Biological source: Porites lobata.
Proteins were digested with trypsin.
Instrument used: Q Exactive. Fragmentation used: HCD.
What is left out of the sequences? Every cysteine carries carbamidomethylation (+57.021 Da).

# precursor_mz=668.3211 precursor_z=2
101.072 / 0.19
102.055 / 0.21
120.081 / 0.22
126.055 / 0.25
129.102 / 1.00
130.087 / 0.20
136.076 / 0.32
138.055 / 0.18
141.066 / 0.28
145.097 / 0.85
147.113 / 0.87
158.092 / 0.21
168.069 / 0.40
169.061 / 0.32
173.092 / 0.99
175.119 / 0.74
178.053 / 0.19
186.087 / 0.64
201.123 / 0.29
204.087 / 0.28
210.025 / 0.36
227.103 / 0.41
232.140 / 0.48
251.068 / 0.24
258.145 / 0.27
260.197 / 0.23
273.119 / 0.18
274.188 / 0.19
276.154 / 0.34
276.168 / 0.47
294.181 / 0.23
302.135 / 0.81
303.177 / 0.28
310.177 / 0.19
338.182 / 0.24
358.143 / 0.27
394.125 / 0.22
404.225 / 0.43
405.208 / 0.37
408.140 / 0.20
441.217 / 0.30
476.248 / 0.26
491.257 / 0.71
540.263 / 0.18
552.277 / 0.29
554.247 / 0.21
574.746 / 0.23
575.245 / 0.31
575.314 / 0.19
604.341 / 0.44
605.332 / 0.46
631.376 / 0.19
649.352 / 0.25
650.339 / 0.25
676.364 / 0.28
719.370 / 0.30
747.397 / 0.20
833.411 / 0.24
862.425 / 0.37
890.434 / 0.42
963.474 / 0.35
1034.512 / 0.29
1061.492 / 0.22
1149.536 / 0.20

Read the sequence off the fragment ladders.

The 2+ precursor at m/z 668.3211 corresponds to a neutral mass of 1334.628 Da.

Reading from the C-terminal end, the y series starts at water plus a proton (19.018):
y1 147.113: +128.095 = K
y? 405.208: +258.095 = perhaps E + E
y? 476.248: +71.040 = A
y? 575.314: +99.066 = V
y? 676.364: +101.050 = T
y? 747.397: +71.033 = A
y? 862.425: +115.028 = D
y? 963.474: +101.049 = T
y? 1034.512: +71.038 = A
Subtract the last y ion from the whole peptide (MH+): 301.12 = tentatively D + W, order unknown

b-ion ladder, read starting at the N-terminus, from a single proton (1.007):
b2 173.092: +172.085 = tentatively A + T, order unknown
b3 302.135: +129.043 = E

Result: (172.085 Da)EATDATVA(258.095 Da)K, incomplete where a mass is shown.

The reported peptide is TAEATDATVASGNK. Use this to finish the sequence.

TA weighs 172.085, for the gap of 172.085.
SGN weighs 258.096, for the gap of 258.095.
The peptide's calculated mass is 1334.631 Da.

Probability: 99%
Assigned peaks: 102.055 imm(E), 129.102 y1-H2O, 130.087 y1-NH3, 145.097 a2, 147.113 y1, 173.092 b2, 258.145 internal VAS, 302.135 b3, 405.208 y4, 476.248 y5, 575.314 y6, 676.364 y7, 747.397 y8, 862.425 y9, 963.474 y10, 1034.512 y11